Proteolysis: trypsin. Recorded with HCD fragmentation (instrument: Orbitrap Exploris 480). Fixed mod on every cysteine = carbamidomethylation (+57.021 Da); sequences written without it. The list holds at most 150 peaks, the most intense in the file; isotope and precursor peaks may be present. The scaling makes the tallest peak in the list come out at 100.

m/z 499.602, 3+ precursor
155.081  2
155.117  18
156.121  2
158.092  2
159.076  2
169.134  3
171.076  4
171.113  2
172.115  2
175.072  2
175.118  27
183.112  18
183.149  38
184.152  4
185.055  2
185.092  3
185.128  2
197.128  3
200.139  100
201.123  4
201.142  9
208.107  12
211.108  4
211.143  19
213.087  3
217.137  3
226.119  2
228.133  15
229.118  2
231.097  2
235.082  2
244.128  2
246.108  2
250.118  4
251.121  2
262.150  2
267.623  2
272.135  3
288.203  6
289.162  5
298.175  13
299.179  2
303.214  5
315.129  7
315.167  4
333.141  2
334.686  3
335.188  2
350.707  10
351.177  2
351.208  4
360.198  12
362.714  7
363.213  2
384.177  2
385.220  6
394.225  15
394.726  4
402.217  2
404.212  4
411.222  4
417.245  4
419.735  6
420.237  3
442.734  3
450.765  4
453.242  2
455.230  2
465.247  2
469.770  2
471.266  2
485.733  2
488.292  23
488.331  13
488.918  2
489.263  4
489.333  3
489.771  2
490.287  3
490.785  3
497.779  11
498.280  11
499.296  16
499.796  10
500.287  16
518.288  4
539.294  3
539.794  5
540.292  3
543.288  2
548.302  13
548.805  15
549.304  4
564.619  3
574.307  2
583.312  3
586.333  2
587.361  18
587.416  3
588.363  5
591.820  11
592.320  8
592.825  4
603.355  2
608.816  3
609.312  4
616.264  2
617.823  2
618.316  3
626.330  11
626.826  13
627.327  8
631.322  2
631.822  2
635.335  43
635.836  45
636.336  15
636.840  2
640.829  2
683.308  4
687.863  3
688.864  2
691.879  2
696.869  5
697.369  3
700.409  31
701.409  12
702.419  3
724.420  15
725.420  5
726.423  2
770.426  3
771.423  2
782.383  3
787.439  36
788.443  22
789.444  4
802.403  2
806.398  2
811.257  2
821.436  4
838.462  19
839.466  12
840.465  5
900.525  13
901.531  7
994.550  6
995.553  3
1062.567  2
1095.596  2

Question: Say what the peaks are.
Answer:
175.118,y1
289.162,y2
360.198,y3
488.292,y4
587.361,y5
724.420,y6
362.714,y6^2
838.462,y7
419.735,y7^2
994.550,y9
497.779,y9^2
1095.596,y10
548.302,y10^2
591.820,y11^2
635.335,y12^2
691.879,y13^2
228.133,b2
315.167,b3
158.092,y1-17
272.135,y2-17
471.266,y4-17
821.436,y7-17
411.222,y7-17^2
489.263,y9-17^2
539.294,y10-18^2
539.794,y10-17^2
626.330,y12-18^2
626.826,y12-17^2
211.108,b2-17
200.139,a2
159.076,int TG
175.072,int SS
183.112,int IS-18
201.123,int IS
246.108,int STG
333.141,int SSTG
351.177,int VNH
201.142,a2 iso1
363.213,y6^2 iso1
420.237,y7^2 iso1
498.280,y9^2 iso1
540.292,y10-17^2 iso1
548.805,y10^2 iso1
549.304,y10^2 iso2
588.363,y5 iso1
592.320,y11^2 iso1
592.825,y11^2 iso2
627.327,y12-17^2 iso1
635.836,y12^2 iso1
636.336,y12^2 iso2
636.840,y12^2 iso3
725.420,y6 iso1
726.423,y6 iso2
839.466,y7 iso1
840.465,y7 iso2
995.553,y9 iso1

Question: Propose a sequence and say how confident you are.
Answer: NISSTGVNHVKANR, probability 99%

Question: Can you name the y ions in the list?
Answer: y1, y2, y3, y4, y5, y6, y7, y9, y10, y11, y12 and y13.

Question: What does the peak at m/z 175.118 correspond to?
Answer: Assignment for m/z 175.118: y1, i.e. the last residue (R), charge 1+.